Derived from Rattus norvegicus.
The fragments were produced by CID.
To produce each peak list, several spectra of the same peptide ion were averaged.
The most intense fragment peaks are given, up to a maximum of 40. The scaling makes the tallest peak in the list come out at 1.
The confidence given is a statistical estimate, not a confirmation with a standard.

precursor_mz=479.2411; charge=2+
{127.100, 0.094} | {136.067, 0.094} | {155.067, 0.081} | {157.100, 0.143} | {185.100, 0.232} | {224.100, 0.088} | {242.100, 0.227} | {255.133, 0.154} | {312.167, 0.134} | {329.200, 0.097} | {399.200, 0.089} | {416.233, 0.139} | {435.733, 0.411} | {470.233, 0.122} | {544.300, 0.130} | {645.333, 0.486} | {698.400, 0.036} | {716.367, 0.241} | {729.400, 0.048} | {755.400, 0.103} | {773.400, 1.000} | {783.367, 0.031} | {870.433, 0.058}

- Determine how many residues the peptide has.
  Peptide length = 10 residues.

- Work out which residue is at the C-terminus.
  R, that is, arginine.

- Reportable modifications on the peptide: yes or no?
  None.

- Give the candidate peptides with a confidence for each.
  SPGATQSGPR
Estimated confidence: very high, 99%

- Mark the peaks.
  773.400 -> y8, 645.333 -> y6, 435.733 -> y9²⁺, 716.367 -> y7, 185.100 -> b2, 157.100 -> a2, 416.233 -> y4, 312.167 -> y3-NH3, 544.300 -> y5, 470.233 -> precursor-H2O²⁺, 755.400 -> y8-H2O, 329.200 -> y3, 399.200 -> y4-NH3, 224.100 -> b3-H2O, 870.433 -> y9, 783.367 -> b9

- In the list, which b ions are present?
  b2 and b9.

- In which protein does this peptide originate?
  Protein bassoon (Bsn, O88778), residues 265 to 274.

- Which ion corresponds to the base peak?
  m/z 773.400, ion y8, the last 8 residues (GATQSGPR), charge 1+.

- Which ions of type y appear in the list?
  y3, y4, y5, y6, y7, y8 and y9.